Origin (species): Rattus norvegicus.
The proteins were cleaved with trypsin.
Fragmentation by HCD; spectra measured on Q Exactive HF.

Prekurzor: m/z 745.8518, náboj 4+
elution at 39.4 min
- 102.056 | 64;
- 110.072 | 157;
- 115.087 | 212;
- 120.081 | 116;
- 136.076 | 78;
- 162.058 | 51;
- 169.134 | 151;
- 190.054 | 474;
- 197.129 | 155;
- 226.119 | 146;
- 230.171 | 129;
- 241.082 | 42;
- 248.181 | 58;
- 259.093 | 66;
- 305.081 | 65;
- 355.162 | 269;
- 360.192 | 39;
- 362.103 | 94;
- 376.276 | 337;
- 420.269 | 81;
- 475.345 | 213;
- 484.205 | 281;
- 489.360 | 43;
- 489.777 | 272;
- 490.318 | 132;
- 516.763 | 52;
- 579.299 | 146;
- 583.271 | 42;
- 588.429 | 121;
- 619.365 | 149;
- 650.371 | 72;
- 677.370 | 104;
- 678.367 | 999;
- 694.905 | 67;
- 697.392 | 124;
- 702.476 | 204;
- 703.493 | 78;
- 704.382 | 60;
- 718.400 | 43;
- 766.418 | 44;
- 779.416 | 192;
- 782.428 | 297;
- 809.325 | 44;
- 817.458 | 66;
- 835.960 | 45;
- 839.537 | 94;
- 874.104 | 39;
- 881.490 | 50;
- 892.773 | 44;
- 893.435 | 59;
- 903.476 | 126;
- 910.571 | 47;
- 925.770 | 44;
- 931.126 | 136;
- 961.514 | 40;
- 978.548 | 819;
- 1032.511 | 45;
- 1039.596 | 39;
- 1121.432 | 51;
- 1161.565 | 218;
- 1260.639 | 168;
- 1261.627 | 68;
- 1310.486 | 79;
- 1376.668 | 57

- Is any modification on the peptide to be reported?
  Yes (acetylation on the N-terminus, oxidation on M1, carbamidomethylation on C8 and a TMT 6/10/11-plex tag on K23).

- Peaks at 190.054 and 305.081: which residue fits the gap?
  gap=115.027; residue=aspartate (D); residue mass=115.027

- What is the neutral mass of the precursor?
  The neutral mass is 2979.378 Da, from (m/z − 1.00728) × 4.

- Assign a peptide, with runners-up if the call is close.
  [Acetyl]-M[Oxidation]DGYQRPC[Carbamidomethyl]DEIGFNAEEAHNIVK[TMT6plex]
Certainty: 99%

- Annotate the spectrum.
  [(190.054, "b1"), (376.276, "y1"), (475.345, "y2"), (702.476, "y4"), (779.416, "y12++"), (110.072, "Imm-H"), (931.126, "y22+++"), (230.171, "whole tag"), (588.429, "y3"), (120.081, "Imm-F"), (677.370, "y10++"), (362.103, "b3"), (839.537, "y5"), (420.269, "y5++"), (1310.486, "b10"), (136.076, "Imm-Y"), (305.081, "b2"), (102.056, "Imm-E"), (162.058, "a1"), (910.571, "y6"), (835.960, "y13++"), (892.773, "y21+++"), (809.325, "b6"), (241.082, "b2-CH4SO")]
Further peaks fit a co-eluting peptide: [TMT6plex]-EGYVPQEEVPVYENK[TMT6plex], charge 3, m/z 746.73; its peaks: y2 490.318, b3 579.299, y3 619.365, b4 678.367, y4 782.428, y5 881.490, b6 903.476, y6 978.548, b8 1161.565, b9 1260.639